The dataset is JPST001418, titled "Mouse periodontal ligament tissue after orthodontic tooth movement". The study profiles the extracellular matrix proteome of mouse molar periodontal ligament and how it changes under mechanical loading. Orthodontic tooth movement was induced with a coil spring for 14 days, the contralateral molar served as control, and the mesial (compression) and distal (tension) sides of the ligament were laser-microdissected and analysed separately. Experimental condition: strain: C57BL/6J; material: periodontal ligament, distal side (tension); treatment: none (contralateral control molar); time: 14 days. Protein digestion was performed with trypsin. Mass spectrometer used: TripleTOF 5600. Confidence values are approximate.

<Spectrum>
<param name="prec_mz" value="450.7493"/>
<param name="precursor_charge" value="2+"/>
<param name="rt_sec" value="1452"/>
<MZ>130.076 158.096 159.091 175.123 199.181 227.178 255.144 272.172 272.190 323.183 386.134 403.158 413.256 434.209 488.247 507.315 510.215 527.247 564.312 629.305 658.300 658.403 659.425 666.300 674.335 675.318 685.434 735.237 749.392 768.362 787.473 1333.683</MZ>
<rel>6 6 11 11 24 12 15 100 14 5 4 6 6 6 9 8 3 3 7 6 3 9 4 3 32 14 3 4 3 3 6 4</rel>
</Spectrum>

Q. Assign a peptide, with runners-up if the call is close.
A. LLWTDPR - high, 85%

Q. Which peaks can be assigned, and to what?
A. y1-NH3 158.10, imm W 159.09, a2 199.18, b2 227.18, y2-NH3 255.14, y2 272.17, b3 413.26, y4 488.25

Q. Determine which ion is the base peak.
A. m/z 272.172 is due to y2, that is, the last 2 residues (PR), charge 1+.